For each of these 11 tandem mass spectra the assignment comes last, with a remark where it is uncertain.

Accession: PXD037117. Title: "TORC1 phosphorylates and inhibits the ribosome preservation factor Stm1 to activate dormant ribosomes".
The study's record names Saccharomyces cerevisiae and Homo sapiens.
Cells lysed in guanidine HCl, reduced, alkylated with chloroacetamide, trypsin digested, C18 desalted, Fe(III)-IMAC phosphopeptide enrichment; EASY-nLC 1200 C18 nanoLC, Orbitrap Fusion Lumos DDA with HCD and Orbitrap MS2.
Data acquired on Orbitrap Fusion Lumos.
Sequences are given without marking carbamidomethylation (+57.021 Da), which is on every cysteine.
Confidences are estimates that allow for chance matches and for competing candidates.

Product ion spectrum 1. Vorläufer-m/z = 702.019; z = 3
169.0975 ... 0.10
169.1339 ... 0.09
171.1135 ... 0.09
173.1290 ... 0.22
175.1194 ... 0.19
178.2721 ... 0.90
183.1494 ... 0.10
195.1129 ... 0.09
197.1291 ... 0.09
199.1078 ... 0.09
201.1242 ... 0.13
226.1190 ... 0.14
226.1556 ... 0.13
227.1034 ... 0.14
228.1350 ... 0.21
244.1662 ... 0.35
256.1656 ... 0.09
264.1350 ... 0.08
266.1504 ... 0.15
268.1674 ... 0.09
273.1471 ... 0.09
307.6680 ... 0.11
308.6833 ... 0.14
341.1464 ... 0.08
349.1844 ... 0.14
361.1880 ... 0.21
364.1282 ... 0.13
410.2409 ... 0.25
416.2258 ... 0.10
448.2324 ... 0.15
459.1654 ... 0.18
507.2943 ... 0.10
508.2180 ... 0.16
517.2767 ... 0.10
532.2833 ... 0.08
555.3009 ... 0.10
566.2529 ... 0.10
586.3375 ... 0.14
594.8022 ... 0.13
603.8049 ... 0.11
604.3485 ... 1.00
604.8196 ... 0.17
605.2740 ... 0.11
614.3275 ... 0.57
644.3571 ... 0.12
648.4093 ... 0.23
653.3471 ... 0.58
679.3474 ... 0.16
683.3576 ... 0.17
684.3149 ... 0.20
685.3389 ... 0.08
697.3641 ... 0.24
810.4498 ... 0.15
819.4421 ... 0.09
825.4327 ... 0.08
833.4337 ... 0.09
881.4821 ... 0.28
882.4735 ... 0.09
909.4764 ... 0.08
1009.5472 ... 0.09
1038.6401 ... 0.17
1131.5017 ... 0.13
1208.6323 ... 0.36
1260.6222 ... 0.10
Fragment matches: 171.1135: b_2, 175.1194: y_1, 228.1350: b_3, 307.6680: y_6^2+, 349.1844: y_7-98^2+, 416.2258: y_4, 517.2767: y_5, 614.3275: y_6, 697.3641: y_7-98, 810.4498: y_8-98, 833.4337: y_17-98^2+, 881.4821: y_9-98, 882.4735: y_9-98 isotope, 909.4764: b_10-17, 1009.5472: y_10-98
Peptide call: GLGLGANLTEAQALT[Phospho]PTGPSR, probability 99%
Elemental formula: C86H147N26O33P

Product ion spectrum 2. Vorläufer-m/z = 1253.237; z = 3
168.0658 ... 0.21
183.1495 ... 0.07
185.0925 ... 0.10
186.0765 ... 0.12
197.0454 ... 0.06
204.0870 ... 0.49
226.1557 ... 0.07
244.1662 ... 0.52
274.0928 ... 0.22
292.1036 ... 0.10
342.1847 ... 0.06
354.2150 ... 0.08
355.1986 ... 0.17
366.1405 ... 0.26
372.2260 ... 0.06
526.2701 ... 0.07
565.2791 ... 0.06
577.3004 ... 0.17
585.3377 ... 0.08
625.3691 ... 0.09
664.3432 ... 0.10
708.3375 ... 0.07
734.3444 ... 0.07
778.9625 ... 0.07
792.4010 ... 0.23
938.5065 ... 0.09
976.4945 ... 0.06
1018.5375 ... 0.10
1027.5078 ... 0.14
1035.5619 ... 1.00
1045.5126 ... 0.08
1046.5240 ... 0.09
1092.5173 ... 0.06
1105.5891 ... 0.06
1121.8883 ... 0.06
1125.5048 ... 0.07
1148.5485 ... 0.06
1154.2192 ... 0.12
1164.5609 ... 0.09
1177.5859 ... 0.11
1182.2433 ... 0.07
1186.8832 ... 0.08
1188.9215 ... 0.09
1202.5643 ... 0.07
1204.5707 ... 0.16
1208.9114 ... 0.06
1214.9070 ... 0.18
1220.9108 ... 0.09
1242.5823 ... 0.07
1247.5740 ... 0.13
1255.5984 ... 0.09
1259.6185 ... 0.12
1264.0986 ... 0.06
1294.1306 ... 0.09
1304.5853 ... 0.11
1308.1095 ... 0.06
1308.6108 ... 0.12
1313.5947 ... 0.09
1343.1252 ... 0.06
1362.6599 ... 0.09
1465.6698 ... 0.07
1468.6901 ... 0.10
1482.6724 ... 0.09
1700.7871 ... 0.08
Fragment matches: no assignments
Peptide call: no confident match

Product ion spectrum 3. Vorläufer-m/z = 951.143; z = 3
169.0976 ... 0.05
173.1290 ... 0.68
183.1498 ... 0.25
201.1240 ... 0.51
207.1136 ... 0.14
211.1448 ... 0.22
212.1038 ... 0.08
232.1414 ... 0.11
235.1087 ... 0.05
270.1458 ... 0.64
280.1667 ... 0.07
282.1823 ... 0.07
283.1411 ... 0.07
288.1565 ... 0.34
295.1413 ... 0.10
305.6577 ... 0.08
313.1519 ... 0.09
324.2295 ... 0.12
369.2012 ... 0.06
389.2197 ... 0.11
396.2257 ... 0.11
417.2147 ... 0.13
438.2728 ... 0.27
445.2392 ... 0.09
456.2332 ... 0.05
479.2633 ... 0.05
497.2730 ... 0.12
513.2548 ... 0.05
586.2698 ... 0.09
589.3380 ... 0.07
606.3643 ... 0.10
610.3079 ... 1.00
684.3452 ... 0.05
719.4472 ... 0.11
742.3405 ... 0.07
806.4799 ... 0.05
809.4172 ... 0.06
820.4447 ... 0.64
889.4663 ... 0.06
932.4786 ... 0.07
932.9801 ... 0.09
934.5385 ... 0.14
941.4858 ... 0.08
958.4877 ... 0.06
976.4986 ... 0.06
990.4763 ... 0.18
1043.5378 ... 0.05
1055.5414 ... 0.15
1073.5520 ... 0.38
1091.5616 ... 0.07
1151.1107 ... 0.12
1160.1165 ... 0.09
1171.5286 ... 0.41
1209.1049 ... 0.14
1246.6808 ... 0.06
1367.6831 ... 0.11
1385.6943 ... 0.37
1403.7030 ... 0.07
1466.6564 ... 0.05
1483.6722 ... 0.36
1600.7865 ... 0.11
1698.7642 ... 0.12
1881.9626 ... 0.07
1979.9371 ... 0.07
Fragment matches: 169.0976: internal-PA, 173.1290: a_2, 183.1498: internal-PI-28, 201.1240: b_2, 207.1136: internal-SF-28, 211.1448: internal-PI, 212.1038: internal-NP, 232.1414: y_2, 235.1087: internal-SF, 270.1458: b_3-18, 282.1823: internal-PAL, 283.1411: internal-NPA, 288.1565: b_3, 295.1413: internal-SQP-18, 305.6577: y_6^2+, 313.1519: internal-SQP, 324.2295: internal-PIL, 369.2012: y_3, 396.2257: internal-LNPA, 417.2147: b_4-18, 438.2728: internal-PILN, 445.2392: y_9-98^2+, 456.2332: y_4, 497.2730: internal-PALSQ, 513.2548: y_5, 586.2698: y_11^2+, 606.3643: internal-PILNPA, 610.3079: y_6, 742.3405: y_14^2+, 820.4447: y_8, 889.4663: y_9-98, 941.4858: y_19-98^2+, 976.4986: y_10-98, 990.4763: y_19^2+, 1073.5520: y_11-98, 1160.1165: y_23-98^2+, 1171.5286: y_11, 1209.1049: y_23^2+, 1385.6943: y_14-98, 1466.6564: y_14-17, 1483.6722: y_14, 1600.7865: y_16-98, 1698.7642: y_16, 1881.9626: y_19-98, 1979.9371: y_19
Peptide call: SLSFPILNPALSQPSQPSS[Phospho]PLPGSHGR, probability 95%
Elemental formula: C123H196N35O41P

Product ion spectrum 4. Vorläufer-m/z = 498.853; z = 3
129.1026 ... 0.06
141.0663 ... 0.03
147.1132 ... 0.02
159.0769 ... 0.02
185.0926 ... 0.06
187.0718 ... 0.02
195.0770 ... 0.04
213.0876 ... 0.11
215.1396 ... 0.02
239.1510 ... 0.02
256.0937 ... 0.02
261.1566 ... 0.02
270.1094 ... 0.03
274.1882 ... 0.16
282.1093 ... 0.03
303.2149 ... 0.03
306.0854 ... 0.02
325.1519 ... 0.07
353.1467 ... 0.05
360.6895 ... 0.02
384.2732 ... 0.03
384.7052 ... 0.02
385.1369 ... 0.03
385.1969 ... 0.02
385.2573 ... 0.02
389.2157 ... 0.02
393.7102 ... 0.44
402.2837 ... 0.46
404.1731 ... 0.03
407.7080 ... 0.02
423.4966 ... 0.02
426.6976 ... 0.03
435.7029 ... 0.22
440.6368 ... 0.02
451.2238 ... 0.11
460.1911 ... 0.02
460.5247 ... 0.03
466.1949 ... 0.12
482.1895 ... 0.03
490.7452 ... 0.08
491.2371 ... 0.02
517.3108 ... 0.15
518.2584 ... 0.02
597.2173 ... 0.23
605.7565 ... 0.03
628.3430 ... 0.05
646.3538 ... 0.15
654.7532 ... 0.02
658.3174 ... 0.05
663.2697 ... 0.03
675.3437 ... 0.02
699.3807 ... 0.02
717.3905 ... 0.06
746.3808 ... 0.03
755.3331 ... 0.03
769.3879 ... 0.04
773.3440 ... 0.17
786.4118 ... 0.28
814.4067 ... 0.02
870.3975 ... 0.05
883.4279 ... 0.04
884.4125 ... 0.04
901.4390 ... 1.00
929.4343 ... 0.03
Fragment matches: no assignments
Peptide call: not identified

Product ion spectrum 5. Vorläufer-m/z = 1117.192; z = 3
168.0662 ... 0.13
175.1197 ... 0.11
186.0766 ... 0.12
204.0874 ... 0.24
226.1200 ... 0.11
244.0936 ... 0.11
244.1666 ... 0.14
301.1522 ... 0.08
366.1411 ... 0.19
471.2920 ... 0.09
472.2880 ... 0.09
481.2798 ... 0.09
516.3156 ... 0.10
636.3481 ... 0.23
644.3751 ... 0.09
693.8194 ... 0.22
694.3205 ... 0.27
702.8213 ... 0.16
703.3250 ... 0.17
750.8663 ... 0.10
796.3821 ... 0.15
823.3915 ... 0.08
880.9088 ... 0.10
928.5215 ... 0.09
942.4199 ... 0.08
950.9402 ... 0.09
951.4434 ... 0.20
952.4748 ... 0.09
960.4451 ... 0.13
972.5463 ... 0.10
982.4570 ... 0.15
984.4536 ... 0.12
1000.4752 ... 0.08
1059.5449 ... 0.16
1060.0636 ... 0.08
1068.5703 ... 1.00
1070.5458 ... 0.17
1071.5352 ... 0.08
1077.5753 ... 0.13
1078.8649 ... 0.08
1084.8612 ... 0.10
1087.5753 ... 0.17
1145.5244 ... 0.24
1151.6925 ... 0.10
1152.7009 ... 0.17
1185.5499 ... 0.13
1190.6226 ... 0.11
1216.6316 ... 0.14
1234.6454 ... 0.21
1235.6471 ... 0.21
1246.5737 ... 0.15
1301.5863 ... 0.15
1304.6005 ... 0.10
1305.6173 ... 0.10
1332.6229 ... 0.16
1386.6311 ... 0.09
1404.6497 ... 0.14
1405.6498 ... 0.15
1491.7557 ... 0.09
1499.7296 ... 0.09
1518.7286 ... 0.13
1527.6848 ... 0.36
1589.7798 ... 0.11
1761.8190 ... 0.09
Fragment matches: 244.0936: internal-QD, 301.1522: b_3, 481.2798: b_5-18, 516.3156: y_5-98, 636.3481: b_6, 644.3751: y_6-98, 693.8194: b_12-18^2+, 694.3205: b_12-17^2+, 702.8213: b_12^2+, 703.3250: b_12^2+ isotope, 750.8663: b_13-17^2+, 796.3821: b_7, 823.3915: b_14^2+, 880.9088: b_15^2+, 950.9402: b_17-18^2+, 972.5463: y_9-98, 982.4570: b_8, 1000.4752: b_18-18^2+, 1070.5458: y_9, 1071.5352: y_9 isotope, 1087.5753: y_10-98, 1145.5244: b_9, 1185.5499: y_10, 1234.6454: y_11-98, 1235.6471: y_11-98 isotope, 1246.5737: b_10, 1304.6005: b_23^2+, 1332.6229: y_11, 1386.6311: b_12-18, 1404.6497: b_12, 1405.6498: b_12 isotope, 1491.7557: y_14-98, 1499.7296: b_13-18, 1589.7798: y_14
Peptide call: KGDVVHCWYTGTLQDGTVFDTNIQTS[Phospho]AKK, probability 75%; else KGDVVHCWYTGTLQDGTVFDTNIQT[Phospho]SAKK, probability 25%

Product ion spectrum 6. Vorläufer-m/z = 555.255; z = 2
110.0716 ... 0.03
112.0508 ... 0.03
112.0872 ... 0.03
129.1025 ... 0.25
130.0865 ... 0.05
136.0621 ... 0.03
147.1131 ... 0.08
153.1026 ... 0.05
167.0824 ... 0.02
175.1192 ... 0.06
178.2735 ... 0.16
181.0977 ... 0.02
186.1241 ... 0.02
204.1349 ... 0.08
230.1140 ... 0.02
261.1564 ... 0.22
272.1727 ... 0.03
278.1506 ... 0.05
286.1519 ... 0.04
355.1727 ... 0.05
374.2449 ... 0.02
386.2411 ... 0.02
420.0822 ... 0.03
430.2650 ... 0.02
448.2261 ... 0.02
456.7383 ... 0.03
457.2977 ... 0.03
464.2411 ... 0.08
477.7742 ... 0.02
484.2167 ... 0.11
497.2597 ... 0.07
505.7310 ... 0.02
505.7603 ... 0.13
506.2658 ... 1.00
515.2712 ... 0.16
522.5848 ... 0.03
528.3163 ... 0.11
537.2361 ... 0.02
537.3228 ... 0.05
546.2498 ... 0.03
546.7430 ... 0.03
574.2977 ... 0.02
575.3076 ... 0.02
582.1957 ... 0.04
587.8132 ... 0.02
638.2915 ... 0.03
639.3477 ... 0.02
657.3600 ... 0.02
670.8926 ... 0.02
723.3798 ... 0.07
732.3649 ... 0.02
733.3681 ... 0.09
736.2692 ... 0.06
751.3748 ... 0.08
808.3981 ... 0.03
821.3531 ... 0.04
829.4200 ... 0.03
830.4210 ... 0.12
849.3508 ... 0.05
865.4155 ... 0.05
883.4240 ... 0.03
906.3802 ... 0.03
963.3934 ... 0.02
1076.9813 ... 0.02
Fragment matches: no assignments
Peptide call: not identified

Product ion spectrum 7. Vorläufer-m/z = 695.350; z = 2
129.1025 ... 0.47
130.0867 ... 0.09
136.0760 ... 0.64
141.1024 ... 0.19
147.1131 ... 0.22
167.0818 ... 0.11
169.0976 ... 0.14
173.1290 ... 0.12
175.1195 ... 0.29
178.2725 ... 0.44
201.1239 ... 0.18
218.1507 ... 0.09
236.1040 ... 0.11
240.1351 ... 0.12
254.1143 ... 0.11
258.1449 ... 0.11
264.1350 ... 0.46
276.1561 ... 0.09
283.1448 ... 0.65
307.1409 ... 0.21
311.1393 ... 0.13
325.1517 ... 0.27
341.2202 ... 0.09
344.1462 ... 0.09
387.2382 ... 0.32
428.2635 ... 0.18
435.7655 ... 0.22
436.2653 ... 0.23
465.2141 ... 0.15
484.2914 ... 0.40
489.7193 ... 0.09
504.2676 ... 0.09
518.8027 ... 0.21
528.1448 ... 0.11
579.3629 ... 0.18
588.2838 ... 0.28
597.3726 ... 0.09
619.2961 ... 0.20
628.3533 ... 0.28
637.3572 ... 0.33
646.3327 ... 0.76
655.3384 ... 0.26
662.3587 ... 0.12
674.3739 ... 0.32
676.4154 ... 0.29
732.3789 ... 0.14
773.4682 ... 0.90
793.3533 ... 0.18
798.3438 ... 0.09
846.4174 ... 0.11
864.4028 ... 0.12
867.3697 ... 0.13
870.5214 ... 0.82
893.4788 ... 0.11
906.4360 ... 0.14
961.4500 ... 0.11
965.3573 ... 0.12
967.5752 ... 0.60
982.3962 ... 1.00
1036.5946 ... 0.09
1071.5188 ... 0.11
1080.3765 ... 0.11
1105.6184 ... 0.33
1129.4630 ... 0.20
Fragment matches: 141.1024: a_2, 169.0976: b_2, 175.1195: y_1, 325.1517: b_4-98, 387.2382: y_7^2+, 435.7655: y_8^2+, 436.2653: y_8^2+ isotope, 484.2914: y_9^2+, 518.8027: y_10-98^2+, 579.3629: y_5, 676.4154: y_6, 773.4682: y_7, 870.5214: y_8, 967.5752: y_9, 1036.5946: y_10-98
Peptide call: APSS[Phospho]PPPPPPPLR, probability 95%
Elemental formula: C61H97N16O19P

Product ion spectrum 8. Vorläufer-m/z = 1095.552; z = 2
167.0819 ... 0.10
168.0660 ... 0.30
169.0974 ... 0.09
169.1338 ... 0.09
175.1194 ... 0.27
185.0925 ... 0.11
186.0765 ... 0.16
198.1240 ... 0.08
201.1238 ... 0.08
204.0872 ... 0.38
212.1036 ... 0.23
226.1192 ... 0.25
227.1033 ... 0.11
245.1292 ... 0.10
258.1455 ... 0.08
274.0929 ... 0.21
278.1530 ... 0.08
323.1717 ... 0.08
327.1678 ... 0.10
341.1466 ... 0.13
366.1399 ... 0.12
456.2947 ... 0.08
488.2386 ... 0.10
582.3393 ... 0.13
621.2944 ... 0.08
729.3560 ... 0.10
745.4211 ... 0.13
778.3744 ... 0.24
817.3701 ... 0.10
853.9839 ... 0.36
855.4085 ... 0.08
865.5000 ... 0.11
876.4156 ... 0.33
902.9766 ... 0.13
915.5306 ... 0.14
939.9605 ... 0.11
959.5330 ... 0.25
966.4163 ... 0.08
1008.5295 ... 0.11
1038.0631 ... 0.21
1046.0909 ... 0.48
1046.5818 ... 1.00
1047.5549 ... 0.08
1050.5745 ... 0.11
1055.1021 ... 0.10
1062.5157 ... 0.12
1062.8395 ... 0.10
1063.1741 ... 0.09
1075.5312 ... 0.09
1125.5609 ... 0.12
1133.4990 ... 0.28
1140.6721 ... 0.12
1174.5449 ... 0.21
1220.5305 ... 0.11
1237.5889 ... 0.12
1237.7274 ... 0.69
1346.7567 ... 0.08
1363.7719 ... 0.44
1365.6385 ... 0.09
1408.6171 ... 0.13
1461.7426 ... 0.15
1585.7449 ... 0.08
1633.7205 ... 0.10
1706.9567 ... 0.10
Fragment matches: no assignments
Peptide call: none found

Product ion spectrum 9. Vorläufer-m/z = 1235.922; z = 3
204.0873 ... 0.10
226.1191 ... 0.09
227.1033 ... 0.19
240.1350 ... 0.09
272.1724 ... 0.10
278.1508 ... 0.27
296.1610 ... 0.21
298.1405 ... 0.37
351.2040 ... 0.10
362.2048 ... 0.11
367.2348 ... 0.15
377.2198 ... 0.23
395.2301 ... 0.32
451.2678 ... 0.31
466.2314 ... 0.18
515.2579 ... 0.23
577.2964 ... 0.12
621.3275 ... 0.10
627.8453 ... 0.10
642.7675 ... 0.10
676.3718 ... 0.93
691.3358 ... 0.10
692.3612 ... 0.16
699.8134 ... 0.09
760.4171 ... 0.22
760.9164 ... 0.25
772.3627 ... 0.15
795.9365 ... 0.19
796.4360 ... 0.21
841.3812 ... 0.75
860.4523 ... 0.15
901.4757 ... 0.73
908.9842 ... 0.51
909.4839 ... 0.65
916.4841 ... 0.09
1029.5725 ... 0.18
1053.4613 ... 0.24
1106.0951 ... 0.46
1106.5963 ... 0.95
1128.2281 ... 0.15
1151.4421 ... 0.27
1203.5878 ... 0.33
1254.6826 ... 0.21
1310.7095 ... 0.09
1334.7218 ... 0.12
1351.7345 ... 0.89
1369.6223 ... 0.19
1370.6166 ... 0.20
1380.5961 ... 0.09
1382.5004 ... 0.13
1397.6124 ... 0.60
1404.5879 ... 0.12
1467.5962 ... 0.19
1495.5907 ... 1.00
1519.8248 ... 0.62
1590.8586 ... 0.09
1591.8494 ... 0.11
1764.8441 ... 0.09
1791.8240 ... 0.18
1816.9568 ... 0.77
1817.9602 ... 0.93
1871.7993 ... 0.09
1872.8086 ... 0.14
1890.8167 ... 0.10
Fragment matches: 226.1191: internal-PQ, 227.1033: internal-PE, 240.1350: internal-APA, 278.1508: internal-PPT-18, 296.1610: internal-PPT, 298.1405: internal-PEA, 362.2048: y_3, 395.2301: internal-PPTV, 451.2678: internal-PPQK, 466.2314: internal-PEAPA, 515.2579: b_5, 577.2964: y_5, 621.3275: internal-PPTVPE, 627.8453: y_11^2+, 642.7675: b_12-98^2+, 676.3718: y_12^2+, 691.3358: y_6, 760.4171: y_14^2+, 760.9164: y_14^2+ isotope, 772.3627: b_7, 795.9365: y_15^2+, 796.4360: y_15^2+ isotope, 841.3812: b_8-98, 860.4523: y_16^2+, 901.4757: y_8, 908.9842: y_17^2+, 909.4839: y_17^2+ isotope, 1029.5725: y_9, 1053.4613: b_10-98, 1106.0951: y_21^2+, 1106.5963: y_21^2+ isotope, 1151.4421: b_10, 1254.6826: y_11, 1351.7345: y_12, 1382.5004: b_12, 1397.6124: b_13-98, 1467.5962: a_13, 1495.5907: b_13, 1519.8248: y_14, 1590.8586: y_15, 1591.8494: y_15 isotope, 1791.8240: b_17-98, 1816.9568: y_17, 1817.9602: y_17 isotope, 1871.7993: b_17-18, 1872.8086: b_17-18 isotope
Peptide call: VSRGDQES[Phospho]PDACLPPTVPEAPAPPQKPLNSQSQK, probability 99%
Elemental formula: C154H250N45O57PS

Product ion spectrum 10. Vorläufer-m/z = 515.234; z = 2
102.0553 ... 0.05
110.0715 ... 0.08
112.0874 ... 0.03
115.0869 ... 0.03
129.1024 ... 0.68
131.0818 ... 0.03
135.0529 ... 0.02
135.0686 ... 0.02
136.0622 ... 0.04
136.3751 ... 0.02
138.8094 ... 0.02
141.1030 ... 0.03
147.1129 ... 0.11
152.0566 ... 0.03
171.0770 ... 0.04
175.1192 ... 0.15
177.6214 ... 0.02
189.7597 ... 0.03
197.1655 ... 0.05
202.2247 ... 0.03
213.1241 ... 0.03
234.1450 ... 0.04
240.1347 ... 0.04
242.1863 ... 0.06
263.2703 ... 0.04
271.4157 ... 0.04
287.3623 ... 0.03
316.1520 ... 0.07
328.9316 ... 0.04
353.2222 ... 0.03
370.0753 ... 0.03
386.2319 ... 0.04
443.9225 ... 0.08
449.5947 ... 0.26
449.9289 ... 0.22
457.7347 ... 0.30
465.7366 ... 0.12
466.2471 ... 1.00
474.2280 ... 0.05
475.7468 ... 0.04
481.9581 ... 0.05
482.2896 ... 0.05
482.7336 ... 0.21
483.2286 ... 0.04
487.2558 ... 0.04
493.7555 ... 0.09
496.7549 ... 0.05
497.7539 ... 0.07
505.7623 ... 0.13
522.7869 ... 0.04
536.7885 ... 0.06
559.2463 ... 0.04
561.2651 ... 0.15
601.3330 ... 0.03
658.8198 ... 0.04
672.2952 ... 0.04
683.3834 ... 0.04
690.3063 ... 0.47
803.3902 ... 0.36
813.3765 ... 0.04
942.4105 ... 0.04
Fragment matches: 102.0553: immonium E, 112.0874: immonium R-17, 175.1192: y_1, 242.1863: b_2, 353.2222: b_3-18, 466.2471: p-98^2+, 474.2280: y_4-98, 561.2651: y_5-98, 690.3063: y_6-98, 803.3902: y_7-98
Peptide call: KLESTES[Phospho]R, probability 65%; else KLEST[Phospho]ESR, probability 20%; else KLES[Phospho]TESR, probability 10%

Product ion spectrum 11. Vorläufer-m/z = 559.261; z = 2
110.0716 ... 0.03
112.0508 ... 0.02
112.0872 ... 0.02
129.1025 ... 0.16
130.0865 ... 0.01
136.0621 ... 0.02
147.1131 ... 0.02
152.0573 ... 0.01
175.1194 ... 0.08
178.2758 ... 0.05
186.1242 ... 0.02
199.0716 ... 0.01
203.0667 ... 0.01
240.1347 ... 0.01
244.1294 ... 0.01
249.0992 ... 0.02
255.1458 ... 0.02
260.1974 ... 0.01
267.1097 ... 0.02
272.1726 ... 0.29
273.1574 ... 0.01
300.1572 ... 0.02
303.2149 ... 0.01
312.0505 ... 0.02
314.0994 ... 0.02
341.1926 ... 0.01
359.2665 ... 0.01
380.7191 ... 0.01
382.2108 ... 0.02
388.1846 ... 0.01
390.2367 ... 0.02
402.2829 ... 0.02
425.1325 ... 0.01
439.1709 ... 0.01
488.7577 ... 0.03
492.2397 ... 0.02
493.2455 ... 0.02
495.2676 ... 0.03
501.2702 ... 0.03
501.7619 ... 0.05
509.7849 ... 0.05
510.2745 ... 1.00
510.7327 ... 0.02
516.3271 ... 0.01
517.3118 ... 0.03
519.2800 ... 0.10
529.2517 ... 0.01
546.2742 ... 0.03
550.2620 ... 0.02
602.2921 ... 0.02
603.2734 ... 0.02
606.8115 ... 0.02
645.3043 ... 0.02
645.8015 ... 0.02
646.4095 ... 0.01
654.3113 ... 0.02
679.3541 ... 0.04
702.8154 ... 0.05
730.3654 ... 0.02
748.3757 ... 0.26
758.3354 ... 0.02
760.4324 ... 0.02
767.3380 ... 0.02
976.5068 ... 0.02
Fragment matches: no assignments
Peptide call: unidentified